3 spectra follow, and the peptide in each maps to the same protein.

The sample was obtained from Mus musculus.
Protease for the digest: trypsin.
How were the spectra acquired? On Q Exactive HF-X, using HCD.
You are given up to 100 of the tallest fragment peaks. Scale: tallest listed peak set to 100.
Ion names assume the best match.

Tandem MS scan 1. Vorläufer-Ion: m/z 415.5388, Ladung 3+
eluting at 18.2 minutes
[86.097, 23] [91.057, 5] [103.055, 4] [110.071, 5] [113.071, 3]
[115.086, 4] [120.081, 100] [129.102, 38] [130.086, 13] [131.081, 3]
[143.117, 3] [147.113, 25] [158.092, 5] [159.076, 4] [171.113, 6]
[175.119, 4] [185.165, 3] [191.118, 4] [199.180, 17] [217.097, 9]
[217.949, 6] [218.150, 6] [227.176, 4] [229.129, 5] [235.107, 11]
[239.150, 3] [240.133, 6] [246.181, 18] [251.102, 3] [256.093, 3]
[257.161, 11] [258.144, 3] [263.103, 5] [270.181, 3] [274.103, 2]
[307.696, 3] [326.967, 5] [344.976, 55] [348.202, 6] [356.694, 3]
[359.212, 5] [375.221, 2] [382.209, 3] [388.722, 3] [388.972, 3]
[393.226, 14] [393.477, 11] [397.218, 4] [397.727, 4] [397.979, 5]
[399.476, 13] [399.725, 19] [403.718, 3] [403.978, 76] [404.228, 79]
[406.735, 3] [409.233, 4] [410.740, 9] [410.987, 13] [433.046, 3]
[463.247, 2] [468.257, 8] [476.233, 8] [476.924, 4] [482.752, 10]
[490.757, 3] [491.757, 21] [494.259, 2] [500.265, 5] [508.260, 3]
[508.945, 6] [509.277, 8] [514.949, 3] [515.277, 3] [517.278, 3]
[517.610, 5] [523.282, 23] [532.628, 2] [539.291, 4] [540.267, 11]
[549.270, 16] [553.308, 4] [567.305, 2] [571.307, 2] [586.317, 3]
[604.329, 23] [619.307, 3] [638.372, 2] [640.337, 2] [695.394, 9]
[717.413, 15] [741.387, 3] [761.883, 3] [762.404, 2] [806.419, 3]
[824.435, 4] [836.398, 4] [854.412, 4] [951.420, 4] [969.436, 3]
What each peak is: {"immonium H": 110.071, "immonium F": 120.081, "y1-H2O": 129.102, "y1-NH3": 130.086, "y1": 147.113, "a2": 235.107, "internal DGT-H2O": 256.093, "b2": 263.103, "internal DGT": 274.103, "y6²⁺": 348.202, "y7-H2O²⁺": 403.718, "y8²⁺": 463.247, "y9-H2O²⁺": 482.752, "y9²⁺": 491.757, "y10-H2O²⁺": 540.267, "y10²⁺": 549.270, "y5": 638.372, "y6": 695.394, "y7-H2O": 806.419, "y7": 824.435}
First choice: FDGTEGPRTHK
Certainty: near certain, 99%
Likely co-fragmented peptide: VRPDATTKEVK (3+), giving y2 246.181, y3 375.221, b4 468.257, b5 539.291, b6 640.337, b7 741.387

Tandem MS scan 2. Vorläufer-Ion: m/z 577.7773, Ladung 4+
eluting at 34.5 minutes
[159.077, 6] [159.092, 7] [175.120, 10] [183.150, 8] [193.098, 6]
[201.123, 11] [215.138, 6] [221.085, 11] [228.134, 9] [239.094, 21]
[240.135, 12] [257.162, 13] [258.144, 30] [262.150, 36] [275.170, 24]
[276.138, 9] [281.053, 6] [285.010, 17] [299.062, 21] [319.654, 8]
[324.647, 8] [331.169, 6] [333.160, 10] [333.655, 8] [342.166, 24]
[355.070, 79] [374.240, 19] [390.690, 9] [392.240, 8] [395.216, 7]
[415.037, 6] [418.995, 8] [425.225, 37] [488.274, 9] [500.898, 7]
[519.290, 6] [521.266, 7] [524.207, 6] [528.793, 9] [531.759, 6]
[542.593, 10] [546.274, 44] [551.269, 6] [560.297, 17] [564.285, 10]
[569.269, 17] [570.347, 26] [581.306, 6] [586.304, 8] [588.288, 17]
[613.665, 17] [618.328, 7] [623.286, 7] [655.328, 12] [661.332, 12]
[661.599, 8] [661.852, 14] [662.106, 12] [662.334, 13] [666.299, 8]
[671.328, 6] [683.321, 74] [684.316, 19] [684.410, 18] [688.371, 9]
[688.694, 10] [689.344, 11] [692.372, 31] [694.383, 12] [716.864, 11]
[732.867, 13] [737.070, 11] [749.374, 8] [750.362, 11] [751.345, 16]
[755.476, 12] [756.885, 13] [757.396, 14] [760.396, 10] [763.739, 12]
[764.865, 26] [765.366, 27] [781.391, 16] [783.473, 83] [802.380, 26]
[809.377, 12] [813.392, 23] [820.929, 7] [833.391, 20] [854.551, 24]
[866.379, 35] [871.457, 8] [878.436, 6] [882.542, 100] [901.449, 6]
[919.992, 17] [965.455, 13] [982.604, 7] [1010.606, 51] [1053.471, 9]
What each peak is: {"immonium W": 159.092, "y1": 175.120, "y2": 262.150, "b5-H2O²⁺": 276.138, "b6-H2O²⁺": 333.160, "b6-NH3²⁺": 333.655, "b6²⁺": 342.166, "b7²⁺": 390.690, "b3": 395.216, "y4": 524.207, "y14³⁺": 542.593, "b5-H2O": 551.269, "b5": 569.269, "y5": 623.286, "a6": 655.328, "internal PPLESH": 661.332, "b6-NH3": 666.299, "b6": 683.321, "y18³⁺": 684.316, "y13-CH4SO²⁺": 732.867, "b14²⁺": 750.362, "y13²⁺": 764.865, "y13²⁺ M+1": 765.366, "y14-CH4SO²⁺": 781.391, "y7-CH4SO": 802.380, "y6": 809.377, "y14²⁺": 813.392, "y7": 866.379, "y8-CH4SO": 901.449, "y8": 965.455}
First choice: TRHSSNPPLESHVGWVM(ox)DSR
Certainty: near certain, 99%

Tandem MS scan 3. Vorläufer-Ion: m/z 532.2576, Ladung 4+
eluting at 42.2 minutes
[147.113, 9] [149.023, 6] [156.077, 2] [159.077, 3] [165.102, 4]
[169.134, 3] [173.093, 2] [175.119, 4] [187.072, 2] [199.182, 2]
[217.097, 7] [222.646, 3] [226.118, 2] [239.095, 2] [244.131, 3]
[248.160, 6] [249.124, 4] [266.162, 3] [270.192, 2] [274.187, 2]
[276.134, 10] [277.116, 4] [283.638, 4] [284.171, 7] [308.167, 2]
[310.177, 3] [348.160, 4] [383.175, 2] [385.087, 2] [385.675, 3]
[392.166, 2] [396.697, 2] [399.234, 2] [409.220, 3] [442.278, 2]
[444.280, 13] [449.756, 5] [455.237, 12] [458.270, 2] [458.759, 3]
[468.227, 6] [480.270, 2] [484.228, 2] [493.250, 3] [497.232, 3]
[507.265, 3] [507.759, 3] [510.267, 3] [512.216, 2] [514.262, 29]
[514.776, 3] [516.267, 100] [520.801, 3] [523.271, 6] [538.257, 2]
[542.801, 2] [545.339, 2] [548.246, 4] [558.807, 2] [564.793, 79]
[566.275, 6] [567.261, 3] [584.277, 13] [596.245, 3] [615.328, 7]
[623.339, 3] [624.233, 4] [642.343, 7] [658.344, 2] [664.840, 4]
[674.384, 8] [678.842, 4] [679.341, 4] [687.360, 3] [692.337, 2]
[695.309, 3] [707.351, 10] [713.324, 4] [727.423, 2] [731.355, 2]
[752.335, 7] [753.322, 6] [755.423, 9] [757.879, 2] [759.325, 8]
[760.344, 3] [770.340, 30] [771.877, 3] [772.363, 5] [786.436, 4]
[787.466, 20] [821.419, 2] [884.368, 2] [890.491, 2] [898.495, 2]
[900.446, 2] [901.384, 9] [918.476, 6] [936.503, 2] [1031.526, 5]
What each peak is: {"y1": 147.113, "internal GE-CO": 159.077, "internal GE": 187.072, "b4-NH3²⁺": 249.124, "y2-H2O": 266.162, "b2": 270.192, "y5-H2O²⁺": 283.638, "y2": 284.171, "y6-H2O²⁺": 348.160, "internal PPMG": 383.175, "y7²⁺": 385.675, "b3": 399.234, "b6²⁺": 409.220, "y4": 455.237, "b7²⁺": 458.759, "b4-NH3": 497.232, "b8-H2O²⁺": 507.265, "b8-NH3²⁺": 507.759, "internal PPMGE": 512.216, "b4": 514.262, "b8²⁺": 516.267, "y14³⁺": 538.257, "y10²⁺": 548.246, "b9²⁺": 564.793, "y5": 584.277, "b11²⁺": 678.842, "b11²⁺ M+1": 679.341, "y6-H2O": 695.309, "b12²⁺": 707.351, "y6": 713.324, "y7-H2O": 752.335, "y7-NH3": 753.322, "y7": 770.340, "b13²⁺": 771.877, "b7-H2O": 898.495, "y8": 901.384, "b8": 1031.526}
First choice: RLEDFRVDPPMGEEGNHK
Certainty: near certain, 99%

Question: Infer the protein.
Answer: La-related protein 1 (Larp1, Q6ZQ58).

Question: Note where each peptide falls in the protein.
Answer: FDGTEGPRTHK (343-353), TRHSSNPPLESHVGWVMDSR (797-816), RLEDFRVDPPMGEEGNHK (997-1014).

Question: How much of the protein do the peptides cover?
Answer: Residue count: 49 covered of 1072 total (5%).